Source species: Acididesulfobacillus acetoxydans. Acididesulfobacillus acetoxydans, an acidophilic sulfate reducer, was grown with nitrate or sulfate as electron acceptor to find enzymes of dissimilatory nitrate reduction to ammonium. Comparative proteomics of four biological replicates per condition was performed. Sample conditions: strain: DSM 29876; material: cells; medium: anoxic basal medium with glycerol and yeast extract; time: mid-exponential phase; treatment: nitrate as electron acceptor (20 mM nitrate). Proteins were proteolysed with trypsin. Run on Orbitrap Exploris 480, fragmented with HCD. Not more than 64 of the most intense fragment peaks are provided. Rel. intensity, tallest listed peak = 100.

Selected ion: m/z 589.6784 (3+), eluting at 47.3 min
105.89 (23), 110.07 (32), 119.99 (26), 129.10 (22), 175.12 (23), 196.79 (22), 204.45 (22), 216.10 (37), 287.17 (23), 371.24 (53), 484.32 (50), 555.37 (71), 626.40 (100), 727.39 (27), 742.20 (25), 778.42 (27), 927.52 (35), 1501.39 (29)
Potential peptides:
  SGAVDVVVIDSVAALVPR - strong
PTMs: none
Chemical formula: C78H135N21O25
Calculated mass: 1765.9938 Da
Precursor error: +11.1 ppm
Share of listed intensity explained: 61%
Cleavages seen: 8 of 17
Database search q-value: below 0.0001
Protein match: Protein RecA (recA, A0A8S0WQA3)
Neutral mass: 1766.013 Da
Order taken from the database: S1-A3, V4-V8, D10-V12, V16-P17
Ions assigned:
105.89 23 n/a
110.07 32 n/a
119.99 26 n/a
129.10 22 n/a
175.12 23 y1
196.79 22 n/a
204.45 22 n/a
216.10 37 b3
287.17 23 n/a
371.24 53 y3
484.32 50 y4
555.37 71 y5
626.40 100 y6
727.39 27 b8
742.20 25 n/a
778.42 27 n/a
927.52 35 y9
1501.39 29 n/a